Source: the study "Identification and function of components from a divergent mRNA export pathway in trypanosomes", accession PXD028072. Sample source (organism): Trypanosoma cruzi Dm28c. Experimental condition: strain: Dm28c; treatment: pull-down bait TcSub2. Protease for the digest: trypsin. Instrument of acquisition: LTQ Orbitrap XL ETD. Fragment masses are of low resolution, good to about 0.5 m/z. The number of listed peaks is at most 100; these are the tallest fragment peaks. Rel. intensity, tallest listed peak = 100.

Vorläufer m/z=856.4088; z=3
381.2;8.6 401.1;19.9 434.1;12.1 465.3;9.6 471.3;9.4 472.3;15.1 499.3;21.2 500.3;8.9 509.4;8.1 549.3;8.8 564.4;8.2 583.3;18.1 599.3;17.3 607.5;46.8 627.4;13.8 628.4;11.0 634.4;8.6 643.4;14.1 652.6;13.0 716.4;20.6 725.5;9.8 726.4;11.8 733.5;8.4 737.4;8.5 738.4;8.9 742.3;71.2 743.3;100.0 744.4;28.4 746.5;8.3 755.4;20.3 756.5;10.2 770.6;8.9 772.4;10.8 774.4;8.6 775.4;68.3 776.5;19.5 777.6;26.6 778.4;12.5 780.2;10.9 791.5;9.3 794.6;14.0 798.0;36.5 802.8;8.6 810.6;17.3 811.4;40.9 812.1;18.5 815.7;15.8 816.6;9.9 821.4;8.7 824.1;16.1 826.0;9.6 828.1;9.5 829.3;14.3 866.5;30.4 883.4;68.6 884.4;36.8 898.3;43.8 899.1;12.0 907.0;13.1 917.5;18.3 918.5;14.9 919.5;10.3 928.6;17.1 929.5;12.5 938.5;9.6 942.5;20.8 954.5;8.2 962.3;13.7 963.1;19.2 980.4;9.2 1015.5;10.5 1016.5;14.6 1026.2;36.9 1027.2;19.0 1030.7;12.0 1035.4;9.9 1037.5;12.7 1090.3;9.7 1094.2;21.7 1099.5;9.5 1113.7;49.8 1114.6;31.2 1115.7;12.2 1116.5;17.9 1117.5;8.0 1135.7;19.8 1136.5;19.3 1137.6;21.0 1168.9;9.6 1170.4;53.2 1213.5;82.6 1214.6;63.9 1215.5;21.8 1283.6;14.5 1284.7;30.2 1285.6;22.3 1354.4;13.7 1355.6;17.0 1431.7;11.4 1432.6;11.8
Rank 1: PMAAQQQQPGVM[+15.9949]APTSGQPHQFSK 0.99
Modifications: oxidation on M12; Elemental formula: C109H171N33O35S2; Precursor mass error: -0.4 ppm; Matched intensity: 43%; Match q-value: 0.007; Observed mass: 2566.205 Da; Termini: one end was not made by the enzyme; Residues the ladder does not order: P1-M2, A3-Q5, G17-Q18, P19-H20, F22-K24
Marked peaks: 381.2 (y3+), 509.4 (y4+), 743.3 (y6+), 928.6 (y8+), 1015.5 (y9+), 1116.5 (y10+), 1213.5 (y11+), 607.5 (y11++), 1284.7 (y12+), 1431.7 (y13+), 716.4 (y13++), 794.6 (y15++), 907.0 (y17++), 1170.4 (y22++), 499.3 (b5+), 627.4 (b6+), 755.4 (b7+), 883.4 (b8+), 980.4 (b9+), 1037.5 (b10+), 1283.6 (b12+), 1094.2 (b21++), 811.4 (b16-H2O++), 726.4 (b14++ or y6-NH3+), 500.3 (b5+ isotope), 744.4 (y6+ isotope), 756.5 (b7+ isotope), 884.4 (b8+ isotope), 929.5 (y8+ isotope), 1117.5 (y10+ isotope), 1214.6 (y11+ isotope), 1285.6 (y12+ isotope), 1432.6 (y13+ isotope)